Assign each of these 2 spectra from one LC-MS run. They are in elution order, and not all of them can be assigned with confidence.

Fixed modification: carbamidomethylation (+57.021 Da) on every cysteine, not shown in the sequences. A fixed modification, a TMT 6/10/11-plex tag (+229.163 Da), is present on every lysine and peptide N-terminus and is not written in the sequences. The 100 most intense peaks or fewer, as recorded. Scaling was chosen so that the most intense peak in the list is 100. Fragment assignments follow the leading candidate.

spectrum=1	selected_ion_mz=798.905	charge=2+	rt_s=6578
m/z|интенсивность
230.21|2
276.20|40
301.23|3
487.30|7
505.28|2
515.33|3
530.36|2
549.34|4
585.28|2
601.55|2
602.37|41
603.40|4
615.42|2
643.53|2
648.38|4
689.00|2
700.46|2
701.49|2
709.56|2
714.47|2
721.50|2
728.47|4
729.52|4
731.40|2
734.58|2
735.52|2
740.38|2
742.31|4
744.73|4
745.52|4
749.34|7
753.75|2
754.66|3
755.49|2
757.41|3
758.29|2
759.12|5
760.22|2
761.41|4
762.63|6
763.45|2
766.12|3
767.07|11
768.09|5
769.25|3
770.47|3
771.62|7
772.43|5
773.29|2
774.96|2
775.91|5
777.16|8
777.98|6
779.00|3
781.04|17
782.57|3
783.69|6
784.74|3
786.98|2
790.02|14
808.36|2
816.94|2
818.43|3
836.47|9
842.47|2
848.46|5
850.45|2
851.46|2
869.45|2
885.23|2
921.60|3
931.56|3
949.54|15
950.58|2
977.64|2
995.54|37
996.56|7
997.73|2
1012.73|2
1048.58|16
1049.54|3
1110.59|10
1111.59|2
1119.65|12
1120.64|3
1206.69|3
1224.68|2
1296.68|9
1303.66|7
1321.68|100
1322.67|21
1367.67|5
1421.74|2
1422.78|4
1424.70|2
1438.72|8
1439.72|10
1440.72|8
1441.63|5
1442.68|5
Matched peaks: y2 = 276.20, b1 = 301.23, b3 = 487.30, y5 = 549.34, b4 = 602.37, b4 M+1 = 603.40, y6 = 648.38, b5-H2O = 731.40, b5 = 749.34, y7 = 761.41, p-H2O^2 = 790.02, b6-H2O = 818.43, b6 = 836.47, y8 = 848.46, b7-H2O = 931.56, b7 = 949.54, b7 M+1 = 950.58, y9 = 995.54, y9 M+1 = 996.56, b8 = 1048.58, b8 M+1 = 1049.54, y10 = 1110.59, y10 M+1 = 1111.59, b9 = 1119.65, b9 M+1 = 1120.64, b10 = 1206.69, y12 = 1296.68, b11-H2O = 1303.66, b11 = 1321.68, b11 M+1 = 1322.67, b12 = 1422.78
Candidates:
- AGEDFSIVASDTR (0.99)
Formula: C65[13C]4H110N17[15N]O25
Calculated monoisotopic mass: 1595.7994 Da
Intensity explained: 62%
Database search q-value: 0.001

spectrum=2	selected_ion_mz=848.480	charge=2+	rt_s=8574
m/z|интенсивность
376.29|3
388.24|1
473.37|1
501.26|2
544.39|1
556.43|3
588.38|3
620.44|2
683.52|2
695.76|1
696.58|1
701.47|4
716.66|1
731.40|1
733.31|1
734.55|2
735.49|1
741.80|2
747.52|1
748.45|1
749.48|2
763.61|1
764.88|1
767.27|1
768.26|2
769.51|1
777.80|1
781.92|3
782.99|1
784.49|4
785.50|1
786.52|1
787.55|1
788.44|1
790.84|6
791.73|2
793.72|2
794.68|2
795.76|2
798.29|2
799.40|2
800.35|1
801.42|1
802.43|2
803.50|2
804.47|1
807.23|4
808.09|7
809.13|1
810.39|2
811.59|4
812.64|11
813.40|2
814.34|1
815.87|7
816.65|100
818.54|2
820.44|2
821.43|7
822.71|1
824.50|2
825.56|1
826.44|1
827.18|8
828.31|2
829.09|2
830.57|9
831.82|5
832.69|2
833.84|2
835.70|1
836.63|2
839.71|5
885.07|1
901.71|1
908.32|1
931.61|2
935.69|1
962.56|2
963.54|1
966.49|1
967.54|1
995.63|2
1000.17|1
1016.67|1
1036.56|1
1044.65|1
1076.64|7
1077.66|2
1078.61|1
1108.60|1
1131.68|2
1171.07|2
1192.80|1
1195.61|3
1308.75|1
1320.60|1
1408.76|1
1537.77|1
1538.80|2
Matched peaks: y1 = 376.29, b3 = 501.26, b4 = 588.38, y3 = 620.44, b5 = 701.47, a6 = 820.44, b6-H2O = 830.57, p-H2O^2 = 839.71, y6 = 995.63, b8 = 1076.64, b8 M+1 = 1077.66, y8 = 1195.61
Candidates:
- SAISLFNNPM[Oxidation]K (0.45)
- SAISLFNNP[Oxidation]MK (0.15)

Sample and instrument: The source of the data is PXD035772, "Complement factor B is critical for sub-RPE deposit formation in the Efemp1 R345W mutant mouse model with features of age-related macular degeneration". Organism(s): Mus musculus. Proteins were cut into peptides with trypsin. Instrument: Orbitrap Fusion Lumos, CID. Expect fragment mass errors of up to 0.5 m/z.